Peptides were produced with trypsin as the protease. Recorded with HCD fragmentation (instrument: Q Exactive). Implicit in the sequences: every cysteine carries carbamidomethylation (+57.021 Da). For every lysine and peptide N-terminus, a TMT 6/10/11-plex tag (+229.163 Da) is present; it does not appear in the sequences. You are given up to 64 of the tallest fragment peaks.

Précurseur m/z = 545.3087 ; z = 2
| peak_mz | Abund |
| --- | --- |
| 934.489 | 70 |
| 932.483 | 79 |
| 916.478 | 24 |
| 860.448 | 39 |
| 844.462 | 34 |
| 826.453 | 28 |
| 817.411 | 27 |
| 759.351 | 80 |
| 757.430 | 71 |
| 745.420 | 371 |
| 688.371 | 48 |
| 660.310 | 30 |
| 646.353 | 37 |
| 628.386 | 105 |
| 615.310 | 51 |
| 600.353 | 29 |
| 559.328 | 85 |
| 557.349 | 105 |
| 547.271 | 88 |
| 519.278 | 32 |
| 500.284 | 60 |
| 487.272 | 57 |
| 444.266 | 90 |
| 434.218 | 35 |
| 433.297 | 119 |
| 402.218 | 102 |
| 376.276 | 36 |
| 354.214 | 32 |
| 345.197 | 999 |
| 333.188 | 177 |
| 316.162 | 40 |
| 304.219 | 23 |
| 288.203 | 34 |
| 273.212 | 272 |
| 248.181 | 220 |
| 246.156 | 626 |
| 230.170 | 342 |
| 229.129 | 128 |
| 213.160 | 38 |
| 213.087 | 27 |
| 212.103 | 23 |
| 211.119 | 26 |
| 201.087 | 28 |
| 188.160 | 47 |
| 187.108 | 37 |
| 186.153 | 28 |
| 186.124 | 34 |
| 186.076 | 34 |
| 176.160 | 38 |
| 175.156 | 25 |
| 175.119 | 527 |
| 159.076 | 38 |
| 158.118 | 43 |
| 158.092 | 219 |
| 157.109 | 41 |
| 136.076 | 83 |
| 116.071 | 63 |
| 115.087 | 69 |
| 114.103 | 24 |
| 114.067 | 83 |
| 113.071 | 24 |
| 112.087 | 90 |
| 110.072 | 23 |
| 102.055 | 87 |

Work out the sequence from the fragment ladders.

The precursor has m/z 545.3087 and charge 2+, which gives a neutral mass of 1088.603 Da.

Series: y; read from: C-terminus; start: water plus a proton (19.018):
y1 175.119: +156.101 = R
y2 246.156: +71.037 = A
y3 333.188: +87.032 = S
y 646.353: +313.165 = residues left unassigned
y 745.420: +99.067 = V
What is left from the last y ion to MH+: 344.19 = a mass that would fit D, after taking off the terminal +229.16

b fragments, read from the N-terminus, starting with one proton (1.007):
b1 345.197: +344.190 = a mass that would fit D, after taking off the terminal +229.16
b2 444.266: +99.069 = V
b3 557.349: +113.083 = L/I
b4 628.386: +71.037 = A
b5 757.430: +129.044 = E
b6 844.462: +87.032 = S
Subtracting water and the last b ion from MH+: 227.14 = maybe A + R, or L/I + N, or Q + V; order not shown

Result: (344.190 Da)VLAESAR, incomplete where a mass is shown. L = Leu or Ile.

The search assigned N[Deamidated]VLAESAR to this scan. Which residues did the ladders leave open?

[TMT6plex]-N[Deamidated] accounts for the 344.190 gap (calc. 344.190).
The peptide's calculated mass is 1088.603 Da.

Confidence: 99%
Peak annotations: 345.20 b1; 246.16 y2; 175.12 y1; 745.42 y7; 230.17 tag ion; 158.09 y1-NH3; 333.19 y3; 229.13 y2-NH3; 557.35 b3; 628.39 b4; 444.27 b2; 112.09 R-NH3 immonium; 102.06 E immonium; 757.43 b5; 157.11 y1-H2O; 316.16 y3-NH3; 213.16 internal VL; 159.08 internal SA; 646.35 y6; 844.46 b6; 826.45 b6-H2O; 201.09 internal AE